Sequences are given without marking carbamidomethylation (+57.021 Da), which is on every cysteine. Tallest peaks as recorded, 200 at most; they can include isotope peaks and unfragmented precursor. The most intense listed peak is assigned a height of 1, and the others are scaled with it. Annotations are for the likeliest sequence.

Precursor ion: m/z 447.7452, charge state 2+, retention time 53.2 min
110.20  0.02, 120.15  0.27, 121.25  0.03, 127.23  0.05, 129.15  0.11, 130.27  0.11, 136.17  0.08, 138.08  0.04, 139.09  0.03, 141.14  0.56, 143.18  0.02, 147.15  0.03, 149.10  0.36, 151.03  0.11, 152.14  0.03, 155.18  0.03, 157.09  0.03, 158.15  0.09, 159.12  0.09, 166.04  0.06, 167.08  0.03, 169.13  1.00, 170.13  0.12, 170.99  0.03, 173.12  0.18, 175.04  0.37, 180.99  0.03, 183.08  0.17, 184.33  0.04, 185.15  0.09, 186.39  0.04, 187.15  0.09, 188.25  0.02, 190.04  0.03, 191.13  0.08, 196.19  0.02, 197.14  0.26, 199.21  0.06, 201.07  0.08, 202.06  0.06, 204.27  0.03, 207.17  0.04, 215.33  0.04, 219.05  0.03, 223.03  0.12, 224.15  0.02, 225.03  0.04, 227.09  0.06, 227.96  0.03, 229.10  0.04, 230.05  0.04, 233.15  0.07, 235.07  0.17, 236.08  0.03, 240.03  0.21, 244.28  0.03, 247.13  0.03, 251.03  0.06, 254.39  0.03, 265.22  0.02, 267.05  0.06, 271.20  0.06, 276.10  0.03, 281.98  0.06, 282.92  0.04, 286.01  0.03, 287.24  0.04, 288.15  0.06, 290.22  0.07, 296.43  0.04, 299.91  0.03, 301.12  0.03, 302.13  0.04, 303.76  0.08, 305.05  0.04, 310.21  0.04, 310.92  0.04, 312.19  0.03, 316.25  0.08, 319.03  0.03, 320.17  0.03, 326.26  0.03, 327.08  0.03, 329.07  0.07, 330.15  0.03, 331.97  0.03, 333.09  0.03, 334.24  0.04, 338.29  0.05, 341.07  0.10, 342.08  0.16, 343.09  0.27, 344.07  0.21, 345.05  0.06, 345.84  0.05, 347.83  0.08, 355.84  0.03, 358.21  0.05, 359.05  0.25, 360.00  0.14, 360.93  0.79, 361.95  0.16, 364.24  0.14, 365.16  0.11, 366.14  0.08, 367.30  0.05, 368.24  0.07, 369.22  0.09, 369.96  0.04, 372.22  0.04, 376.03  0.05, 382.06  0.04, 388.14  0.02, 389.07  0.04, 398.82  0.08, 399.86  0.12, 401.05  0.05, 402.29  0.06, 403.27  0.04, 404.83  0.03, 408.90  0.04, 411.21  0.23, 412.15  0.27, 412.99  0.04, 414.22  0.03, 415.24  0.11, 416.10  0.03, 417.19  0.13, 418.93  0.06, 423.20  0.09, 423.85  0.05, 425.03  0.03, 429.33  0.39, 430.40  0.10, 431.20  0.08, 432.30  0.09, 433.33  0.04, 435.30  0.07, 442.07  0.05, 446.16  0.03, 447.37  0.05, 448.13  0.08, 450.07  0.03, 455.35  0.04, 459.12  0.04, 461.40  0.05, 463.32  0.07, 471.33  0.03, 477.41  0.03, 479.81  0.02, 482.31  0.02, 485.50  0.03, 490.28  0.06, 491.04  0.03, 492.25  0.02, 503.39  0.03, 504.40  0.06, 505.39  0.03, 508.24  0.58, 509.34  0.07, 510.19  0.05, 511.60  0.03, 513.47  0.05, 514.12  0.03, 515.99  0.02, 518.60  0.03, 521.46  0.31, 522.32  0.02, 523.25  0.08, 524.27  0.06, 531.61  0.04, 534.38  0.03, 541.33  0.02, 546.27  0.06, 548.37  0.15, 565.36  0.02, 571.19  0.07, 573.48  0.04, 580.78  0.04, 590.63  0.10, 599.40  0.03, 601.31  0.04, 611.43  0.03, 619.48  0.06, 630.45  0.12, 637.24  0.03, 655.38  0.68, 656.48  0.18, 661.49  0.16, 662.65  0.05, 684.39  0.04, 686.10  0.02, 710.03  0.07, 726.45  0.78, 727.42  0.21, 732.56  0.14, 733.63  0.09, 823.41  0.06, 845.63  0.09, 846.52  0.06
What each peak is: b2+ (169.13), y3+ (360.93), y6+ (726.45), y5+ (655.38), y4+ (508.24), a2+ (141.14), y1+ (175.04), imm. F (120.15), y7++ (412.15), y6+ iso1 (727.42), b3+ (240.03), y5+ iso1 (656.48), y3+ iso1 (361.95), b2-H2O+ (151.03), b4-H2O+ (369.22), y4+ iso1 (509.34)
Suggested sequence: APAFFSVR [secure, 99%]
Monoisotopic mass: 893.4759 Da
Intensity explained: 34%
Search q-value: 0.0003
Protein match: Probable septum site-determining protein MinC (minC, A0A1S1P2R4)
Location: 39-46
Taxon: Methylorubrum extorquens
Order not shown by the fragments: S6-V7

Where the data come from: Biological source: Methylorubrum extorquens PA1. Sample details: strain: PA1; material: bacterial cells. For digestion, trypsin was used. Note that the data were acquired on Orbitrap Fusion with HCD fragmentation. The fragment scans are low resolution (about ±0.5 m/z).